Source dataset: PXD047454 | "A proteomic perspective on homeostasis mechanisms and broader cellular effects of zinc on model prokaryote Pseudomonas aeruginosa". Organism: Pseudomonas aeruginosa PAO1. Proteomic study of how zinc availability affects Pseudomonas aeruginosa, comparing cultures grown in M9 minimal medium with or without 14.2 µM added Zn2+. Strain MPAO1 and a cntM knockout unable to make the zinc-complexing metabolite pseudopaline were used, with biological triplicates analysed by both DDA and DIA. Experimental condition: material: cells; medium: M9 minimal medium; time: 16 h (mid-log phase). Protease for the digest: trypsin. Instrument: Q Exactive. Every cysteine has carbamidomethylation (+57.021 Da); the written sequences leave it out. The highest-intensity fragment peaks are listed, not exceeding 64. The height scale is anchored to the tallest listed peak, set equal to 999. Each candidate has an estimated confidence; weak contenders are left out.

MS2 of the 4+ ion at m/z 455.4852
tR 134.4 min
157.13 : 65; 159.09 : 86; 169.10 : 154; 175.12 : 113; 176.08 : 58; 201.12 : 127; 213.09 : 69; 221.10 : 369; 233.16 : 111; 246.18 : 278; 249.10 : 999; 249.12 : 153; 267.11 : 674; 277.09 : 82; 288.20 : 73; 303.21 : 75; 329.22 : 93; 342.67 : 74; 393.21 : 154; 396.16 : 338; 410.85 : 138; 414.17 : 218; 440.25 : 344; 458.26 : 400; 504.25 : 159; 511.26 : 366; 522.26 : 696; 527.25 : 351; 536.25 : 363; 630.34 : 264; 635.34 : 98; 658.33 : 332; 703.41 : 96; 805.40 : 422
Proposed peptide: EHFFGARPELLEM[+15.9949]VK
Probability correct: 0.99
Could also be: nothing close
Modified residues: oxidation on M13 | Theoretical neutral mass: 1817.9134 Da | Precursor error: -1.0 ppm | Explained intensity: 58% | Bond coverage: 7 of 14 | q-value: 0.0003 | Protein match: Pyruvate dehydrogenase E1 component (aceE, Q59637) | Location: 330-344 | Taxon: Pseudomonas aeruginosa | Observed mass: 1817.912 Da | Residues the ladder does not order: E1-H2, F4-E9, V14-K15
Labelled peaks: 246.18 (y2); 249.10 (b2-H2O); 267.11 (b2); 277.09 (EM[+15.9949] internal); 329.22 (y3-CH4SO); 393.21 (y3); 396.16 (b3-H2O); 414.17 (b3); 458.26 (y4-CH4SO); 504.25 (y4-H2O); 522.26 (y4); 527.25 (b9-H2O²⁺); 536.25 (b9²⁺); 635.34 (y5)